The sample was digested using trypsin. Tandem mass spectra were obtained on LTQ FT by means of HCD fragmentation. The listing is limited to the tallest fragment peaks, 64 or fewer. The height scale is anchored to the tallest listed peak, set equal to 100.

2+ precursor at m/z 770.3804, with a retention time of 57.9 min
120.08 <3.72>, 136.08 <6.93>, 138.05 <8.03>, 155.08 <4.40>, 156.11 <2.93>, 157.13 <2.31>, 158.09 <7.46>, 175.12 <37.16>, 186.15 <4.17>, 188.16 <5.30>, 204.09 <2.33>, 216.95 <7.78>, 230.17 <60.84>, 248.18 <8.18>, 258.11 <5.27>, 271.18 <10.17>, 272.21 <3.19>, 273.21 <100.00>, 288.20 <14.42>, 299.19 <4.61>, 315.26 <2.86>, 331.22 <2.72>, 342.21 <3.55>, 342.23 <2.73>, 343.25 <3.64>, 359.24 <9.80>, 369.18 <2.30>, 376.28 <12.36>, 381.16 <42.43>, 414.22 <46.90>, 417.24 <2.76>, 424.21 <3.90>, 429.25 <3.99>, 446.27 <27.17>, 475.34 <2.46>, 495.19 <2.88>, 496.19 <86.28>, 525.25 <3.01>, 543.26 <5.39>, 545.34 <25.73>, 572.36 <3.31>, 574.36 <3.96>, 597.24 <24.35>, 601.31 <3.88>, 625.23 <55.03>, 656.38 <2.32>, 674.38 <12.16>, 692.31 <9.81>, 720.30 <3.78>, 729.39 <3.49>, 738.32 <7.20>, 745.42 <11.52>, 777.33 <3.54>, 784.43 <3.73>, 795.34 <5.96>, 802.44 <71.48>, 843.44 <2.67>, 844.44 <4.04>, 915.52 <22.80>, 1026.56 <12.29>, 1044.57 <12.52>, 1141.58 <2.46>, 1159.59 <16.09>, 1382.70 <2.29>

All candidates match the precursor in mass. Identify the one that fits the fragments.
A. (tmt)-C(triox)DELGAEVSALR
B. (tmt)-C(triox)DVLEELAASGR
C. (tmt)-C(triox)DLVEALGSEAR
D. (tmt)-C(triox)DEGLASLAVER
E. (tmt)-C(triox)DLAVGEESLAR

A. The b and y ion matches total 16 for A, 5 for B, 5 for C, 10 for D and 7 for E.

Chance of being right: 90%
Interpreted peaks:
158.09	y1-NH3
175.12	y1
230.17	cleaved tag
258.11	internal GAE
271.18	y2-NH3
288.20	y2
342.21	y3-NH3
359.24	y3
381.16	b1
429.25	y4-NH3
446.27	y4
496.19	b2
545.34	y5
597.24	a3
625.23	b3
656.38	y6-H2O
674.38	y6
720.30	b4-H2O
738.32	b4
745.42	y7
777.33	b5-H2O
784.43	y8-H2O
795.34	b5
802.44	y8
915.52	y9
1026.56	y10-H2O
1044.57	y10
1141.58	y11-H2O
1159.59	y11